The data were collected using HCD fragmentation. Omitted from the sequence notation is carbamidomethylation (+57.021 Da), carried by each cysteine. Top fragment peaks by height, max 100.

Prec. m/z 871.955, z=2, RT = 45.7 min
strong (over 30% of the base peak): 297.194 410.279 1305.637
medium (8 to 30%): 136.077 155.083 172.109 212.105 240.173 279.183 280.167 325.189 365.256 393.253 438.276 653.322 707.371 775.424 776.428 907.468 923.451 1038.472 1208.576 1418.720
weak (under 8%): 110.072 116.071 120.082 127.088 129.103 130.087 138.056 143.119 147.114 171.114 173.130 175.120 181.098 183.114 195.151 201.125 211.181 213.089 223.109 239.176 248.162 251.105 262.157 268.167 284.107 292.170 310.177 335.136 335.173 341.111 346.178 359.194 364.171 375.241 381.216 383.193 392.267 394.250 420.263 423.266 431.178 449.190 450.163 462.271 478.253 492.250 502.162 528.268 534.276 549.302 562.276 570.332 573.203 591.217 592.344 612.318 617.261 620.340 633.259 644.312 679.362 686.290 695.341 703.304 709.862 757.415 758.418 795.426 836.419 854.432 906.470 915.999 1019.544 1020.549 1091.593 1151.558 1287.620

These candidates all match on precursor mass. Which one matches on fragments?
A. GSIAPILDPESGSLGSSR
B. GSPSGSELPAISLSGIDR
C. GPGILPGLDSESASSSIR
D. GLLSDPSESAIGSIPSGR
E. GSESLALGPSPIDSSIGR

Option C: GPGILPGLDSESASSSIR. How many b and y ions does each candidate match? 1 for A, 2 for B, 20 for C, 2 for D and 1 for E.

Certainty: firm, 99%
Annotation: y13 1305.637, a4 297.194, a5 410.279, b4 325.189, y9 923.451, b2 155.083, b3 212.105, y13²⁺ 653.322, y10 1038.472, b5 438.276, y7 707.371, y12 1208.576, y14 1418.720, internal PGI 268.167, a2 127.088, internal PGLD 383.193, y14²⁺ 709.862, y6 620.340, b5-H2O 420.263, y13-H2O 1287.620, y1 175.120, internal GI-CO 143.119, y11 1151.558, internal SI 201.125, y8 836.419, y5 549.302, b7 592.344, y3 375.241, internal SI-CO 173.130, y13-H2O²⁺ 644.312, y4 462.271, internal GI 171.114, internal SI-H2O 183.114